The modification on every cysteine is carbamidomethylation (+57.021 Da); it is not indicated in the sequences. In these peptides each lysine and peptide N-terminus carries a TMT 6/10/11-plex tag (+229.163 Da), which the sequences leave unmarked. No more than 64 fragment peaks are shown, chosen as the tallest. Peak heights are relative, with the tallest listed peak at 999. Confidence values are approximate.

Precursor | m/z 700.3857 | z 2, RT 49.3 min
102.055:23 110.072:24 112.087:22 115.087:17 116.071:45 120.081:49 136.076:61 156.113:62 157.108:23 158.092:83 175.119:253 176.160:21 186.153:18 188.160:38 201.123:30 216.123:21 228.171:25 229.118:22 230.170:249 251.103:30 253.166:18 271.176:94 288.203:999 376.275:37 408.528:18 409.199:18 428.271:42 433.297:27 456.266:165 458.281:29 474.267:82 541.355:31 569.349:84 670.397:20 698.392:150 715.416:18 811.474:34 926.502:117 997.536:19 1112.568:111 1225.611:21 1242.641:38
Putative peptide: PEIELDADLR (almost certain, 99%)
Calculated monoisotopic mass: 1398.7557 Da | Precursor error: +0.8 ppm | Bond coverage: 8 of 9 | Protein match: Titin (Ttn, A2ASS6) | Organism: Mus musculus | Residues the ladder does not order: P1-E2
Fragment matches:
175.12 → y1
288.20 → y2
474.27 → y4
456.27 → b2
569.35 → b3
698.39 → b4
811.47 → b5
926.50 → b6
997.54 → b7
1112.57 → b8
157.11 → y1-H2O
158.09 → y1-NH3
271.18 → y2-NH3
428.27 → a2
541.36 → a3
670.40 → a4
201.12 → int LD-CO
229.12 → int LD
102.06 → E immonium
112.09 → R-NH3 immonium
230.17 → cleaved tag

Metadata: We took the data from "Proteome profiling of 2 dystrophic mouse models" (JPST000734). Sample origin: Mus musculus. Sample details: strain: C57BL/6 background; material: tibialis anterior muscle; health: mixed: healthy and Duchenne muscular dystrophy models; multiplexed genotypes: wild type, mdx, mdx52 (3 mice each); fraction: IEF fraction 08. Digestion: trypsin. Fragmentation by HCD; spectra measured on Q Exactive.